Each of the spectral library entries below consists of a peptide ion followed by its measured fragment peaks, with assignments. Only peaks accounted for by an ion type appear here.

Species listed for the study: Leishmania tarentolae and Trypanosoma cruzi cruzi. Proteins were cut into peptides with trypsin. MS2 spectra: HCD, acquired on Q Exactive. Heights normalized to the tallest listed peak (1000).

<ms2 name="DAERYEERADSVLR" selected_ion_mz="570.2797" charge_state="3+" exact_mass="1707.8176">
<mz_array>136.076 158.092 159.077 175.119 187.072 271.175 408.740 472.217 473.262 474.304 589.327 618.265 660.372 711.319 736.331 753.370 764.323 893.362</mz_array>
<intensity_array>170 220 415 1000 211 99 75 130 302 471 142 105 195 75 93 104 408 83</intensity_array>
<assignment>"immonium Y" "y1-17" "a2" "y1" "b2" "y2-17" "y7^2" "b4" "y8^2" "y4" "y5" "b10^2" "y6" "b12^2" "a6" "y12-17^2" "b6" "b7"</assignment>
</ms2>
How sure: very strong, 99%

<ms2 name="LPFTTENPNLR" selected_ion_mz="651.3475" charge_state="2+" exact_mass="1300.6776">
<mz_array>120.081 175.119 183.149 211.143 346.176 499.298 613.340 742.378 843.430 944.484 1091.548 1188.591</mz_array>
<intensity_array>1000 340 284 324 122 107 151 163 257 480 436 126</intensity_array>
<assignment>"immonium F" "y1" "a2" "b2" "internal PFT" "y4" "y5" "y6" "y7" "y8" "y9" "y10"</assignment>
</ms2>
How sure: very strong, 99%